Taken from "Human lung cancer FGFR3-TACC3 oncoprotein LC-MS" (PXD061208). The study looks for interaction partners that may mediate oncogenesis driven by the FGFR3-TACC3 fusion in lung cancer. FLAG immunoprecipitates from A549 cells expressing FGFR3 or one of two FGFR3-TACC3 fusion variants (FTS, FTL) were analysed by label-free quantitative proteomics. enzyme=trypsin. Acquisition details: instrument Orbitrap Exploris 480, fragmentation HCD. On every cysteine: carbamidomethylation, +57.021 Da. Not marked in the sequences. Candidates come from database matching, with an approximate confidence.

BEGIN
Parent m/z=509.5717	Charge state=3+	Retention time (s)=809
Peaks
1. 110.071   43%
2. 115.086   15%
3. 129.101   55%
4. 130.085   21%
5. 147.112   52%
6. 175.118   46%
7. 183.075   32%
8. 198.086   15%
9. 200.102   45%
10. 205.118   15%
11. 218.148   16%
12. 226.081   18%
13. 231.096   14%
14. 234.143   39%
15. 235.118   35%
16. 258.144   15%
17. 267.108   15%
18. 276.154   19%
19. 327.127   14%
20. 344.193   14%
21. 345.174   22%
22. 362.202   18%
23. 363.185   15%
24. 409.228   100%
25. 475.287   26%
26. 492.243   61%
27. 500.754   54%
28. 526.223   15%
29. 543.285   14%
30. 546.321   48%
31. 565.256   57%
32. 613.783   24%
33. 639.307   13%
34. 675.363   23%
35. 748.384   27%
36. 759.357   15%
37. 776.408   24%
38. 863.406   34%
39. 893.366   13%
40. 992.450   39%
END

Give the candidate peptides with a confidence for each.
AQTPHEDGGPQPHR, probability 0.99

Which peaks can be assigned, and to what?
immonium H: 110.071
y1: 175.118
b2-NH3: 183.075
b2: 200.102
y3^2+: 205.118
internal PH: 235.118
internal HE: 267.108
internal DGGP: 327.127
y3: 409.228
y10^2+: 565.256
y11^2+: 613.783
y7: 748.384
y8: 863.406
b9: 893.366
y9: 992.450

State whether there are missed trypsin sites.
The peptide contains none.

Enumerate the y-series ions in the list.
y1, y3, y7, y8, y9, y10 and y11.

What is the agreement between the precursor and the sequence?
The m/z should be 509.5747 in theory, so the error is -5.8 ppm.